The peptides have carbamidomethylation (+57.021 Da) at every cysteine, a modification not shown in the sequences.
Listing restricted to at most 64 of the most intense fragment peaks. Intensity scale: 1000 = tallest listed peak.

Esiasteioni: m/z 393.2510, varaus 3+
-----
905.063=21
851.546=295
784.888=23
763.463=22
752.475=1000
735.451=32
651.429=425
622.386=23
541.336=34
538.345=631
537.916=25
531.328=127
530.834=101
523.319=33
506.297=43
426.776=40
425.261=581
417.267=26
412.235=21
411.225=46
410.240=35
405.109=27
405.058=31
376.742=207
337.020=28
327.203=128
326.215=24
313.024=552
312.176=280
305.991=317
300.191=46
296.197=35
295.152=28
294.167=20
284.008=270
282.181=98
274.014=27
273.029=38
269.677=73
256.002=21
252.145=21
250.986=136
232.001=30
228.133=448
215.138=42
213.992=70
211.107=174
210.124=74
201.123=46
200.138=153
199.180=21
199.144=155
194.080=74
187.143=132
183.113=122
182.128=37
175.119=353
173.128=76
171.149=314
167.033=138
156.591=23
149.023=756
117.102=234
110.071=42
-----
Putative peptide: VQVVTLLLHR
Chance of being right: 99%
Other candidates: none close
Bonds covered: 8 of 9; From protein: Ankyrin repeat domain-containing protein 18A (ANKRD18A, Q8IVF6); Location: 81-90; Precursor neutral mass: 1176.731 Da; Stretches of unproven order: V1-Q2
Annotation: 110.071 -> imm(H), 156.591 -> y2^2+, 171.149 -> VV-CO internal, 173.128 -> VT-CO internal, 175.119 -> y1, 183.113 -> VT-H2O internal, 187.143 -> TL-CO internal, 199.144 -> VV internal, 200.138 -> a2, 201.123 -> VT internal, 210.124 -> b2-H2O, 211.107 -> b2-NH3, 215.138 -> TL internal, 228.133 -> b2, 269.677 -> y4^2+, 282.181 -> VVT-H2O internal, 294.167 -> y2-H2O, 295.152 -> y2-NH3, 300.191 -> VVT internal, 312.176 -> y2, 326.215 -> y5^2+, 327.203 -> b3, 376.742 -> y6^2+, 417.267 -> y7-H2O^2+, 425.261 -> y3, 530.834 -> y9-H2O^2+, 531.328 -> y9-NH3^2+, 538.345 -> y4, 622.386 -> b6-H2O, 651.429 -> y5, 735.451 -> y6-NH3, 752.475 -> y6, 851.546 -> y7

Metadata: The sample derives from Homo sapiens. Enzyme used for proteolysis: trypsin. The fragmentation method was HCD.